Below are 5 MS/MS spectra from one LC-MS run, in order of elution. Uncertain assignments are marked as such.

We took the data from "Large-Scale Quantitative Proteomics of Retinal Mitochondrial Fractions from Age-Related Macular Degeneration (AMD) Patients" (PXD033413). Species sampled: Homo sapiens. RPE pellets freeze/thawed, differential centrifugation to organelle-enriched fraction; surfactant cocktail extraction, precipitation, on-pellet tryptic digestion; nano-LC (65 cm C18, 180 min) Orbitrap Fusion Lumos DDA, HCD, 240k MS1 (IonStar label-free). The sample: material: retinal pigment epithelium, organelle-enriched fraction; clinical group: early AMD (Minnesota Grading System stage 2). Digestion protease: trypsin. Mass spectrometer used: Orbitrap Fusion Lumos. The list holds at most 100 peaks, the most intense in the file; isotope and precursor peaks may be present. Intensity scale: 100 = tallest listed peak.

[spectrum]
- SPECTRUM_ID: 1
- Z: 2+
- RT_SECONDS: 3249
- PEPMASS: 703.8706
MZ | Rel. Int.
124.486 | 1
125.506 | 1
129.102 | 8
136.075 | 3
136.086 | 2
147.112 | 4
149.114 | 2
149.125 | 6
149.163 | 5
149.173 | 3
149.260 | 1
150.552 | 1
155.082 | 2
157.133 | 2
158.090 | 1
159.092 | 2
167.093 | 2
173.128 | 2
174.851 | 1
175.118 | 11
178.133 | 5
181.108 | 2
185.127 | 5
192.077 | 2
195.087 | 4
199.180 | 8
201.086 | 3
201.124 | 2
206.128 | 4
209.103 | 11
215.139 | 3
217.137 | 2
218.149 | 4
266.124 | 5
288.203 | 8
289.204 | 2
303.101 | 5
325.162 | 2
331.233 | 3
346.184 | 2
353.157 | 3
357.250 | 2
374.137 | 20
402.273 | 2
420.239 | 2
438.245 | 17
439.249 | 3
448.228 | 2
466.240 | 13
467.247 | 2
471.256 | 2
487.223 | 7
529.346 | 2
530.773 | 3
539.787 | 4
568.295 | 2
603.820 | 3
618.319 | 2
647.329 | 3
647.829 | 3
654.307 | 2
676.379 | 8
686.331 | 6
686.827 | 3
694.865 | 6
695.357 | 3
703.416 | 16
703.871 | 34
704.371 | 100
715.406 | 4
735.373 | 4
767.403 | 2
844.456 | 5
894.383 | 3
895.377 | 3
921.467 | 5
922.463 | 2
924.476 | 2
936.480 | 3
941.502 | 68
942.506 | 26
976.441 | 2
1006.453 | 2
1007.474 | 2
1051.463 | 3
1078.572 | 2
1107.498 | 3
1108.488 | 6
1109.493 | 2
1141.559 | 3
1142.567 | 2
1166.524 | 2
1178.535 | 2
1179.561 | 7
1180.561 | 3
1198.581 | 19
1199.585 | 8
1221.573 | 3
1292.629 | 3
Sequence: LSAGHPEGEQIIR - 99%
Error: -3.4 ppm; Explained intensity: 40%; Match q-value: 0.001; Organism: Homo sapiens; Precursor neutral mass: 1405.727 Da; Order not shown by the fragments: G8-E9
Marked peaks: 175.118 = y1, 288.203 = y2, 529.346 = y4, 715.406 = y6, 844.456 = y7, 941.502 = y8, 471.256 = y8++, 1078.572 = y9, 539.787 = y9++, 568.295 = y10++, 603.820 = y11++, 647.329 = y12++, 201.124 = b2, 466.240 = b5, 1006.453 = b10, 158.090 = y1-NH3, 924.476 = y8-NH3, 530.773 = y9-H2O++, 448.228 = b5-H2O, 173.128 = a2, 438.245 = a5, 694.865 = p-H2O++, 695.357 = p-NH3++, 703.871 = p++, 266.124 = int. AGH, 353.157 = int. SAGH, 654.307 = int. PEGEQI, 289.204 = y2 isotope, 439.249 = a5 isotope, 467.247 = b5 isotope, 647.829 = y12++ isotope, 942.506 = y8 isotope

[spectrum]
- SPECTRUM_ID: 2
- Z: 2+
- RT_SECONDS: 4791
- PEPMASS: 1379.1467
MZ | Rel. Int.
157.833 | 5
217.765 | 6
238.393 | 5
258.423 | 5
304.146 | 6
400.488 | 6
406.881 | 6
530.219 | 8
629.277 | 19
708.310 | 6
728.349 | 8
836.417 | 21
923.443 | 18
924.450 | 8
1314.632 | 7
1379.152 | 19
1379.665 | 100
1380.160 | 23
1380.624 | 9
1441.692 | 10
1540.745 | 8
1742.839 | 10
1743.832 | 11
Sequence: VVGDEEVWTSDVQYQVSPFNHGHK - 90%
Error: -1.5 ppm; Explained intensity: 41%; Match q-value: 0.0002; Organism: Homo sapiens; Precursor neutral mass: 2756.279 Da; Order not shown by the fragments: V1-E6, W8-T9, S10-D11, Q13-V16, P18-K24
Marked peaks: 836.417 = y7, 923.443 = y8, 1441.692 = y12, 1540.745 = y13, 1742.839 = y15, 629.277 = b6, 728.349 = b7, 1379.152 = p++, 924.450 = y8 isotope, 1743.832 = y15 isotope

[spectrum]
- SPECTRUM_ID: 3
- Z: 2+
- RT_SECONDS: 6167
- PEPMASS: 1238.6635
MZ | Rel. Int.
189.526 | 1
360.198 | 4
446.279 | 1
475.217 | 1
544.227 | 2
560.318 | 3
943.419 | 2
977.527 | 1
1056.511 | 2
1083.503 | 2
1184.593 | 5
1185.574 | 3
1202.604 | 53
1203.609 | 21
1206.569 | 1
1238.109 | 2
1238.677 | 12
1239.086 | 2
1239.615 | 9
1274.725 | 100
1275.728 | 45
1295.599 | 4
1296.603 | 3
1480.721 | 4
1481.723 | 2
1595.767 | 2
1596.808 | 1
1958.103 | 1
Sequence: no confident match
Precursor neutral mass: 2475.312 Da

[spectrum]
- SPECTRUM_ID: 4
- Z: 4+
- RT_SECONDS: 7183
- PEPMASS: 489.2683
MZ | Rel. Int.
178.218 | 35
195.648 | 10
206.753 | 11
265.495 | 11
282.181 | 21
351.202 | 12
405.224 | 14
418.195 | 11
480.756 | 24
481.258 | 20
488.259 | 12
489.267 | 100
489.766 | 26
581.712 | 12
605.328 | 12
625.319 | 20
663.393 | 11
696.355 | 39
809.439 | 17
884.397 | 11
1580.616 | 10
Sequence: unidentified
Precursor neutral mass: 1953.044 Da

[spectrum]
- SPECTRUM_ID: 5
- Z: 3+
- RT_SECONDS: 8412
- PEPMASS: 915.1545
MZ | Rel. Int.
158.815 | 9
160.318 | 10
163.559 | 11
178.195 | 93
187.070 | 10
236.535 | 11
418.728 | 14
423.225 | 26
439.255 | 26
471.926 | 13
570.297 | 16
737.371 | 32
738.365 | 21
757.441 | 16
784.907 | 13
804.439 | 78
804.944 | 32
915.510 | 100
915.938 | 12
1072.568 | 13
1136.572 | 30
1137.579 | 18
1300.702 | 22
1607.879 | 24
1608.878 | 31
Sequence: HVVTWNVASAAPPLDLSDLLQLNNR - 90%
Error: -1.3 ppm; Explained intensity: 53%; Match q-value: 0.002; Organism: Homo sapiens; Precursor neutral mass: 2742.442 Da; Order not shown by the fragments: H1-N6, A8-A11, P12-L14, D15-L16, S17-L19, L20-R25
Marked peaks: 757.441 = y6, 1072.568 = y9, 1300.702 = y11, 1607.879 = y14, 804.439 = y14++, 737.371 = b6, 418.728 = b7++, 1136.572 = b11, 423.225 = int. PPLD, 439.255 = int. PLDL, 804.944 = y14++ isotope, 1137.579 = b11 isotope, 1608.878 = y14 isotope